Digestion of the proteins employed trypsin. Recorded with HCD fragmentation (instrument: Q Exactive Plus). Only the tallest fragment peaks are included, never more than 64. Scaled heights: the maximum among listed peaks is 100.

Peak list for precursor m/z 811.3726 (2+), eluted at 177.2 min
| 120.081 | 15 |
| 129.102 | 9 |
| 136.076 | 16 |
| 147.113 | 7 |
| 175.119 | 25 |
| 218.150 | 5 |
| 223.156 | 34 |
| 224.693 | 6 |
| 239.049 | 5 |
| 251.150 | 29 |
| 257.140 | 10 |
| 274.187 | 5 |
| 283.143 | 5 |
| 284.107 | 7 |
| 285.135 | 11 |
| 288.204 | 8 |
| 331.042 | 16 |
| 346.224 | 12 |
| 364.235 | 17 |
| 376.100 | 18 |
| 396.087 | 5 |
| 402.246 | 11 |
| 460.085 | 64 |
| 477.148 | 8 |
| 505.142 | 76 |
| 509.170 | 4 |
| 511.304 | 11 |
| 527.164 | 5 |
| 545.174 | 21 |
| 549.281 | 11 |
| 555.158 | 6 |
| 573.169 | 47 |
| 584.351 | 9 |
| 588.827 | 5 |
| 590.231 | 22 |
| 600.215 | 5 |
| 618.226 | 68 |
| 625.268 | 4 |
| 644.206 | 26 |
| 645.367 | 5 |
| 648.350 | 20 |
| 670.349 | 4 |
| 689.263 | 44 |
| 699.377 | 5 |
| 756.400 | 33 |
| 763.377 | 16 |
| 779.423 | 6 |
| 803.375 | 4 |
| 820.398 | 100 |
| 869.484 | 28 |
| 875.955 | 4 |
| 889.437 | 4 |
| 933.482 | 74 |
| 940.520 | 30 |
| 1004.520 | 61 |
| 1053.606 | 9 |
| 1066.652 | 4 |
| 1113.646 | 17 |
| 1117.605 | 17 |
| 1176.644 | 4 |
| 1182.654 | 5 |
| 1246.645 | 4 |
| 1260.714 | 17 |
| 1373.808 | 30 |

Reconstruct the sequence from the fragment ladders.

The precursor m/z of 811.3726 at charge 2+ translates to a neutral mass of 1620.731 Da.

y ladder (C-terminus first), start = water + proton (19.018):
y1 175.119: +156.101 = R
y2 288.204: +113.085 = L/I
y3 402.246: +114.042 = N
y4 549.281: +147.035 = M(+15.99)
y5 648.350: +99.069 = V
y6 763.377: +115.027 = D
y7 820.398: +57.021 = G
y8 933.482: +113.084 = L/I
y9 1004.520: +71.038 = A
y10 1117.605: +113.085 = L/I
y11 1246.645: +129.040 = E
From the end of the y ladder to the whole peptide (MH+): 375.09 = a gap that may be C(+125.05) + M(+15.99) (this step gives no order)

b ladder, read from the N-terminal end, beginning with a proton (1.007):
b2 376.100: +375.093 = a gap that may be C(+125.05) + M(+15.99) (this step gives no order)
b3 505.142: +129.042 = E
b4 618.226: +113.084 = L/I
b5 689.263: +71.037 = A

Sequence with mass gaps: <375.093>ELALGDVM(ox)NLR. Each L may be isoleucine.

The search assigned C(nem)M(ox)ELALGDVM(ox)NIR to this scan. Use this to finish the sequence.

375.093 = C(nem)M(ox) (calculated 375.092)
The whole peptide comes to 1620.731 Da, against 1620.731 measured.

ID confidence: firm
Interpreted peaks: y1 = 175.119; y2 = 288.204; b2 = 376.100; y3 = 402.246; a3 = 477.148; b3 = 505.142; y4 = 549.281; y5-CH4SO = 584.351; a4 = 590.231; b4-H2O = 600.215; b4 = 618.226; b5-CH4SO = 625.268; y5 = 648.350; b5 = 689.263; y6-CH4SO = 699.377; y7-CH4SO = 756.400; y6 = 763.377; y7-NH3 = 803.375; y7 = 820.398; y8-CH4SO = 869.484; y8 = 933.482; y9-CH4SO = 940.520; y9 = 1004.520; y10-CH4SO = 1053.606; y10 = 1117.605; y11-CH4SO = 1182.654; y11 = 1246.645